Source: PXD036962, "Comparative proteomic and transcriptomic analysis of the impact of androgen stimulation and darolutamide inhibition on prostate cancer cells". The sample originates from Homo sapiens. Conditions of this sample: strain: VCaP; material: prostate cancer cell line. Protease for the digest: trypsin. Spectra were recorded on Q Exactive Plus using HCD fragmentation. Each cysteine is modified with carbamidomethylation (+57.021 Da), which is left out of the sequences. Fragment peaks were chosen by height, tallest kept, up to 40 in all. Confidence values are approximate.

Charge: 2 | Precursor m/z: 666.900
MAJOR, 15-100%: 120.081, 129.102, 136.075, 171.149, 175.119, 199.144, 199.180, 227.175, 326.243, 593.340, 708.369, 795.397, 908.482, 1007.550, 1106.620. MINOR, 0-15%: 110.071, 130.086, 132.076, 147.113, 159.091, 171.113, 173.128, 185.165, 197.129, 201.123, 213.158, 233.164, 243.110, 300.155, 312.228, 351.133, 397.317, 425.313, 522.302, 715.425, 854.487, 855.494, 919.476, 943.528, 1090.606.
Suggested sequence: LIVVLSDAFLSR
Estimated confidence: 0.99
Other candidates: nothing close
Chemical formula: C62H105N15O17
Calculated mass: 1331.7813 Da
Intensity explained: 79%
Cleavages seen: 8 of 11
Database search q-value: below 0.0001
Species: Homo sapiens
Residues the ladder does not order: F9-S11
Assigned peaks:
| m/z | ion |
|---|---|
| 120.081 | imm. F |
| 171.149 | internal VV-CO |
| 173.128 | internal LS-CO |
| 175.119 | y1 |
| 185.165 | internal IV-CO |
| 199.144 | internal VV |
| 199.180 | a2 |
| 201.123 | internal LS |
| 213.158 | internal IV |
| 227.175 | b2 |
| 312.228 | internal IVV |
| 326.243 | b3 |
| 397.317 | a4 |
| 425.313 | b4 |
| 522.302 | y4 |
| 593.340 | y5 |
| 708.369 | y6 |
| 795.397 | y7 |
| 908.482 | y8 |
| 1007.550 | y9 |
| 1106.620 | y10 |